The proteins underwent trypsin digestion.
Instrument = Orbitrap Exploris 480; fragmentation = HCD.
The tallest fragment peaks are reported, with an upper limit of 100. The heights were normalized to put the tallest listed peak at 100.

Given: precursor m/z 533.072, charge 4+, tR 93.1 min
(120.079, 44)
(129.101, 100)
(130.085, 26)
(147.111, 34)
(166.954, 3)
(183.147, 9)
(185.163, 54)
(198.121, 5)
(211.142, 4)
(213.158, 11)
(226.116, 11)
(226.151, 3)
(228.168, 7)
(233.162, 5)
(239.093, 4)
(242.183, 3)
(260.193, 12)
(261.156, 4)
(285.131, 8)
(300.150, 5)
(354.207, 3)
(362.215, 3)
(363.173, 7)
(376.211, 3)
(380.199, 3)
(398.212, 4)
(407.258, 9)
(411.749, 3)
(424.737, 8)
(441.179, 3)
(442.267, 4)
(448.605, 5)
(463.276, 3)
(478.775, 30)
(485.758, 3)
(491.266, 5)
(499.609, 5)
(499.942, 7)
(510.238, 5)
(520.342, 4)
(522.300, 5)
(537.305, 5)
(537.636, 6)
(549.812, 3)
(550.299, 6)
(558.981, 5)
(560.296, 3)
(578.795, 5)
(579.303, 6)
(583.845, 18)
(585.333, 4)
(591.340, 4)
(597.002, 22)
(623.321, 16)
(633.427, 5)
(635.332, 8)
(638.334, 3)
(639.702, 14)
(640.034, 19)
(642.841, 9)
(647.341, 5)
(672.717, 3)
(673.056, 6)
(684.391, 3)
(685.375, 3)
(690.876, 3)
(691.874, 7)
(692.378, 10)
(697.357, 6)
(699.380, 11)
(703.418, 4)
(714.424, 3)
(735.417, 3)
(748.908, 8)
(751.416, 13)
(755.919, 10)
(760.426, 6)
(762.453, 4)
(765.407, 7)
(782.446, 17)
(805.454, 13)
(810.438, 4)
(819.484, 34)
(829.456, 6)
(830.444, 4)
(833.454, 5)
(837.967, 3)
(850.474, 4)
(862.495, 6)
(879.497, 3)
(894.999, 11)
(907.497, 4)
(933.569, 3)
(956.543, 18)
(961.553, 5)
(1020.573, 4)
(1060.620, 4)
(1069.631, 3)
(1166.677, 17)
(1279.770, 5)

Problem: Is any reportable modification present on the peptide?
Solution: No modifications to list.

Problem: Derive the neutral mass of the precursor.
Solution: Applying (m/z − 1.00728) × 4 yields 2128.259 Da.

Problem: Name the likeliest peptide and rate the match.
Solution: IVKPQHFLPIHGELLFLK
How sure: 99%

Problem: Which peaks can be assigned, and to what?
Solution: immonium F at 120.079 | y1-H2O+ at 129.101 | y1-NH3+ at 130.085 | y1+ at 147.111 | a2+ at 185.163 | int. PQ-CO at 198.121 | b4-NH3++ at 211.142 | b2+ at 213.158 | int. PQ at 226.116 | int. KP at 226.151 | int. VK at 228.168 | int. FL-CO at 233.162 | y2-H2O+ at 242.183 | y2+ at 260.193 | int. FL at 261.156 | int. HF at 285.131 | int. GEL at 300.150 | b9+++ at 354.207 | int. PQH at 363.173 | int. HFL at 398.212 | y3+ at 407.258 | y8++ at 478.775 | int. KPQH at 491.266 | b13+++ at 499.609 | b13+++ iso1 at 499.942 | int. PQHF at 510.238 | y4+ at 520.342 | b9-NH3++ at 522.300 | b14+++ at 537.305 | b14+++ iso1 at 537.636 | y10++ at 583.845 | y15+++ at 597.002 | int. PQHFL at 623.321 | y5+ at 633.427 | y16+++ at 639.702 | y16+++ iso1 at 640.034 | int. PIHGEL at 647.341 | y17+++ at 672.717 | y17+++ iso1 at 673.056 | b12++ at 684.391 | b6+ at 703.418 | b13++ at 748.908 | y13++ at 782.446 | b14++ at 805.454 | y7+ at 819.484 | b7-NH3+ at 833.454 | y14-NH3++ at 837.967 | b7+ at 850.474 | y15++ at 894.999 | y8+ at 956.543 | b9+ at 1060.620 | y9+ at 1069.631 | y10+ at 1166.677 | y11+ at 1279.770